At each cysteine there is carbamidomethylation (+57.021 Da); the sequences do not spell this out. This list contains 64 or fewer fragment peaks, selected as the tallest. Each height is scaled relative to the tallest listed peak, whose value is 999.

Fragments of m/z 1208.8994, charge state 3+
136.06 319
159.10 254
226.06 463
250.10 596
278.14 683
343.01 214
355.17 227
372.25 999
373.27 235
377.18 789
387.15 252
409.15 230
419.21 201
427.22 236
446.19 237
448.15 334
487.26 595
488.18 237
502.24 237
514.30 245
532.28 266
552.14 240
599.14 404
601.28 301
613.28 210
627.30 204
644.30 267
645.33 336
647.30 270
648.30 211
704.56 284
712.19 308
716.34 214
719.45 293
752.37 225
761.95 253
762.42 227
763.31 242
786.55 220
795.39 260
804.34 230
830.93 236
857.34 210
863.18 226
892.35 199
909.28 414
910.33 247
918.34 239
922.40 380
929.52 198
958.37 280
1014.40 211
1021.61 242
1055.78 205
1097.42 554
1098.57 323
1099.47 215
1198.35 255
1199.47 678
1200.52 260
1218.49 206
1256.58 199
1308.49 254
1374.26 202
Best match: NYVATLQFKPITDGDLTYAEWTSTFDCDPQK
How sure: 0.90
Molecular formula: C163H238N38O54S | Calculated monoisotopic mass: 3623.6766 Da | Precursor error: -0.1 ppm | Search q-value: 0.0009 | Species: Trichodesmium erythraeum | Residues whose order the peaks leave open: N1-Y2, T5-T22, F25-D26, P29-K31
What each peak is:
136.06 319 immonium Y
159.10 254 immonium W
226.06 463 unknown
250.10 596 a2
278.14 683 b2
343.01 214 unknown
355.17 227 y3-17
372.25 999 y3
373.27 235 y3 M+1
377.18 789 b3
387.15 252 unknown
409.15 230 unknown
419.21 201 unknown
427.22 236 unknown
446.19 237 unknown
448.15 334 b4
487.26 595 y4
488.18 237 y4 M+1
502.24 237 unknown
514.30 245 unknown
532.28 266 b5-17
552.14 240 unknown
599.14 404 unknown
601.28 301 unknown
613.28 210 unknown
627.30 204 unknown
644.30 267 b6-18
645.33 336 b6-17
647.30 270 y5
648.30 211 unknown
704.56 284 unknown
712.19 308 unknown
716.34 214 unknown
719.45 293 unknown
752.37 225 unknown
761.95 253 unknown
762.42 227 y6 or a7
763.31 242 unknown
786.55 220 unknown
795.39 260 unknown
804.34 230 unknown
830.93 236 unknown
857.34 210 unknown
863.18 226 unknown
892.35 199 y7-17
909.28 414 y7
910.33 247 y7 M+1
918.34 239 unknown
922.40 380 unknown
929.52 198 unknown
958.37 280 unknown
1014.40 211 unknown
1021.61 242 unknown
1055.78 205 unknown
1097.42 554 y9
1098.57 323 y9 M+1
1099.47 215 unknown
1198.35 255 unknown
1199.47 678 unknown
1200.52 260 unknown
1218.49 206 unknown
1256.58 199 unknown
1308.49 254 b23(2+)
1374.26 202 unknown

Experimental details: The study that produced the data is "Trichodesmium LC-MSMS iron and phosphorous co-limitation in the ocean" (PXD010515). Sample: Trichodesmium erythraeum IMS101. The protease here was trypsin. Acquired on Orbitrap Fusion. Expect fragment mass errors of up to 0.5 m/z.